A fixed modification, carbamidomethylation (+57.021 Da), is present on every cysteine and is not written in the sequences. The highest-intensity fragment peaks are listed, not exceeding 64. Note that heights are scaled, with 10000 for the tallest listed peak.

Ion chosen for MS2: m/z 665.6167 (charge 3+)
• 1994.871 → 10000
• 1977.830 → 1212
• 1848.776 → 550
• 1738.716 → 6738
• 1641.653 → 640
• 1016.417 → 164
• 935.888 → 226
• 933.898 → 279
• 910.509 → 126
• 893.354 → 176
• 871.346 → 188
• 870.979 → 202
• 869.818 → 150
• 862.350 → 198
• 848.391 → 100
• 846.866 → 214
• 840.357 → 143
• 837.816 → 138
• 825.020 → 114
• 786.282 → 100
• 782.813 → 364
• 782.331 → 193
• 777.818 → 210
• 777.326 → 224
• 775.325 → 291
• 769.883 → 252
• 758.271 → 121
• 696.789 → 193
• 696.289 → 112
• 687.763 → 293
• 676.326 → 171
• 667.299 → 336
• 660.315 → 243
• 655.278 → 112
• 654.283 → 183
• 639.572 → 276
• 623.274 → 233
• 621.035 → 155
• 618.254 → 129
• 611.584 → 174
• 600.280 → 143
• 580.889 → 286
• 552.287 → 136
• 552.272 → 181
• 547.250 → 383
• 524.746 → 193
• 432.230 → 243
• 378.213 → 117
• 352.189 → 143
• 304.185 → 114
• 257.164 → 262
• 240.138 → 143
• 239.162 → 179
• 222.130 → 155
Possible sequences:
1) KQPSYGRGNDDDDDEQR, 90%
Modified residues: none | Monoisotopic mass: 1993.8362 Da | Precursor mass error: -4.0 ppm | Explained intensity: 72% | Bond coverage: 9 of 16 | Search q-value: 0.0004 | From protein: Uncharacterized protein At5g39570 (At5g39570, Q9FKA5) | Organism: Arabidopsis thaliana | Residues the ladder does not order: G6-D10, E15-R17
Fragment assignments: b2-17 (240.138), b2 (257.164), y3 (432.230), y4 (547.250), b10^2+ (552.272), b12^2+ (667.299), y12-17^2+ (687.763), y12^2+ (696.289), y13^2+ (777.818), b14^2+ (782.331), y16^2+ (933.898), y14 (1641.653), y15 (1738.716), y16-18 (1848.776), prec (1994.871)

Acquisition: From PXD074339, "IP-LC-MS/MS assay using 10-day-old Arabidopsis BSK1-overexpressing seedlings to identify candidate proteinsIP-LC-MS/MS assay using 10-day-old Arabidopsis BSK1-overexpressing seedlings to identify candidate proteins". The sample material stems from Arabidopsis thaliana. Experimental condition: material: seedlings; time: 10 days; extract: anti-GFP immunoprecipitation. enzyme=trypsin. Tandem mass spectra were obtained on timsTOF Pro by means of CID fragmentation.